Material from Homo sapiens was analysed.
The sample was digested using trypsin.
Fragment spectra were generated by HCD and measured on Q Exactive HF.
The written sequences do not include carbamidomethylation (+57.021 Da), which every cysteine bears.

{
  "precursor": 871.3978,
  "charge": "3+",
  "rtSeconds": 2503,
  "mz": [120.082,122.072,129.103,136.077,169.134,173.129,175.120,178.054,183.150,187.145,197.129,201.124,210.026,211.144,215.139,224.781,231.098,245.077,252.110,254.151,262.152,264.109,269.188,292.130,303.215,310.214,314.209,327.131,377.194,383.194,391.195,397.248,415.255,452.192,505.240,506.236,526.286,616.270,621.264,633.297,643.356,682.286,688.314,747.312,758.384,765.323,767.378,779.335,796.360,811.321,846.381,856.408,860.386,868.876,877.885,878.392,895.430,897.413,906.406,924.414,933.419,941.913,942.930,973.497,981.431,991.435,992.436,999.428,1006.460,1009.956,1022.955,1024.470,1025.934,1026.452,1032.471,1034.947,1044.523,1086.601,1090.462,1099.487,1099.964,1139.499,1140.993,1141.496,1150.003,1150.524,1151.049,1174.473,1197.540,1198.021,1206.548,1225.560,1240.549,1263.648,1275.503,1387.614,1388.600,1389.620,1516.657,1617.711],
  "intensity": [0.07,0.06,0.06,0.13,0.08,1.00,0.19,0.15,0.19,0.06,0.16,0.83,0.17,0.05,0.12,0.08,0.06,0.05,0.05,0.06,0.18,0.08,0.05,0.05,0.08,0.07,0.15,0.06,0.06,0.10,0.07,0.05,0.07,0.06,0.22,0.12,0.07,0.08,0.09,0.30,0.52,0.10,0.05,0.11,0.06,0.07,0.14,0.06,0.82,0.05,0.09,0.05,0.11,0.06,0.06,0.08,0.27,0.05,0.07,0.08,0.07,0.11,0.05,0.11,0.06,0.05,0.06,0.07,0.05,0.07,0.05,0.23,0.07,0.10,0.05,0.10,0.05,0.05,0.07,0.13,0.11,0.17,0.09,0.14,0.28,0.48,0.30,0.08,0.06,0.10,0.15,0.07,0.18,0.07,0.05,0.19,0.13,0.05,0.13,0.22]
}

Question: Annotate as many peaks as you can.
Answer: 175.12 [y1]; 262.15 [y2]; 391.20 [y3]; 505.24 [y4]; 633.30 [y5]; 796.36 [y6]; 895.43 [y7]; 1024.47 [y8]; 1139.50 [y9]; 1240.55 [y10]; 1387.61 [y11]; 1516.66 [y12]; 1617.71 [y13]; 877.89 [y14(2+)]; 906.41 [y15(2+)]; 941.91 [y16(2+)]; 999.43 [y17(2+)]; 1034.95 [y18(2+)]; 1150.00 [y20(2+)]; 1206.55 [y21(2+)]; 201.12 [b2]; 314.21 [b3]; 415.26 [b4]; 1225.56 [b12]; 616.27 [y5-17]; 779.34 [y6-17]; 878.39 [y7-17]; 1006.46 [y8-18]; 868.88 [y14-18(2+)]; 1025.93 [y18-18(2+)]; 1090.46 [y19-18(2+)]; 1140.99 [y20-18(2+)]; 1141.50 [y20-17(2+)]; 1197.54 [y21-18(2+)]; 1198.02 [y21-17(2+)]; 397.25 [b4-18]; 526.29 [b5-18]; 173.13 [a2]; 187.15 [int LT-28]; 197.13 [int LT-18]; 215.14 [int LT]; 231.10 [int TE]; 245.08 [int DE]; 292.13 [int YQ]; 120.08 [imm F]; 136.08 [imm Y]

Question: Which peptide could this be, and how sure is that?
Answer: SLLTEADAGHTEFTDEVYQNESR
ID confidence: 0.99